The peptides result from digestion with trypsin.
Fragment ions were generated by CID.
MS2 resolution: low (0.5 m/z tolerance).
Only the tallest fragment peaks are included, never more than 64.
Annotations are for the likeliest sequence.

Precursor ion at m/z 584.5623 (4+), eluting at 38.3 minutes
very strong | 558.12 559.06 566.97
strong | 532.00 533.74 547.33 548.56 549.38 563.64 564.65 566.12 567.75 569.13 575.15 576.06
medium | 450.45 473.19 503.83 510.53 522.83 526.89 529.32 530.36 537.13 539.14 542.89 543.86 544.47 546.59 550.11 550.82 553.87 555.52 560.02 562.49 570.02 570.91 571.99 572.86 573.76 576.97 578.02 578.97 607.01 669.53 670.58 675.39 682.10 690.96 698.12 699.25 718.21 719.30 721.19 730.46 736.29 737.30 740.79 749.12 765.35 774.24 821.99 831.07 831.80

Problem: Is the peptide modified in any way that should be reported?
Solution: Yes, it bears carbamidomethylation on C4.

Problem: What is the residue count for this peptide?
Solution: It has 20 residues.

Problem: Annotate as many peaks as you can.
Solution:
* 450.45 = y4+
* 473.19 = b4+
* 542.89 = b9++
* 547.33 = y5+
* 562.49 = y10++
* 607.01 = b10++
* 675.39 = y6+
* 690.96 = y12++
* 831.07 = b14++

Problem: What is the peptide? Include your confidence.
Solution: VRGC(cam)PQEKEQSFTIKPVGFK 0.99

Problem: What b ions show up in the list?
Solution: b4, b9, b10 and b14.